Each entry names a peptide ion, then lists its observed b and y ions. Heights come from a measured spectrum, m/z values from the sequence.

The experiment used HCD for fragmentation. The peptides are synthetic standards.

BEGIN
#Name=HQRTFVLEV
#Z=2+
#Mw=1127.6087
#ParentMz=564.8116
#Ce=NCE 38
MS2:
productMz:118.09, rel:297, annotation:y1
productMz:262.14, rel:124, annotation:b4^2
productMz:266.12, rel:62, annotation:b2
productMz:335.67, rel:844, annotation:b5^2
productMz:385.21, rel:839, annotation:b6^2
productMz:422.23, rel:92, annotation:b3
productMz:441.75, rel:234, annotation:b7^2
productMz:506.27, rel:112, annotation:b8^2
productMz:523.27, rel:122, annotation:b4
productMz:670.34, rel:667, annotation:b5
productMz:769.41, rel:999, annotation:b6
productMz:863.50, rel:77, annotation:y7
productMz:882.49, rel:254, annotation:b7
productMz:991.56, rel:160, annotation:y8
productMz:1011.54, rel:186, annotation:b8
END

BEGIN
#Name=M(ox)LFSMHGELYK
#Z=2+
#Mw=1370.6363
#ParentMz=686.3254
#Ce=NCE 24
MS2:
productMz:147.11, rel:84, annotation:y1
productMz:261.13, rel:89, annotation:b2
productMz:310.18, rel:32, annotation:y2
productMz:408.20, rel:82, annotation:b3
productMz:556.27, rel:64, annotation:y9^2
productMz:609.32, rel:58, annotation:y5
productMz:746.38, rel:79, annotation:y6
productMz:949.39, rel:35, annotation:b8
productMz:964.46, rel:139, annotation:y8
productMz:1062.47, rel:999, annotation:b9
productMz:1111.52, rel:194, annotation:y9
productMz:1225.54, rel:63, annotation:b10
END

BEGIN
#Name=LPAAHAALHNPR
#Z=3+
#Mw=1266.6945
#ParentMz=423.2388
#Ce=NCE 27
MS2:
productMz:175.12, rel:85, annotation:y1
productMz:211.14, rel:79, annotation:b2
productMz:262.14, rel:108, annotation:y4^2
productMz:272.17, rel:73, annotation:y2
productMz:316.68, rel:43, annotation:b7^2
productMz:386.21, rel:349, annotation:y3
productMz:389.72, rel:34, annotation:y7^2
productMz:458.25, rel:180, annotation:y8^2
productMz:493.77, rel:197, annotation:y9^2
productMz:523.27, rel:176, annotation:y4
productMz:529.29, rel:593, annotation:y10^2
productMz:577.81, rel:999, annotation:y11^2
productMz:632.35, rel:199, annotation:b7
productMz:636.36, rel:71, annotation:y5
productMz:707.39, rel:84, annotation:y6
productMz:778.43, rel:115, annotation:y7
END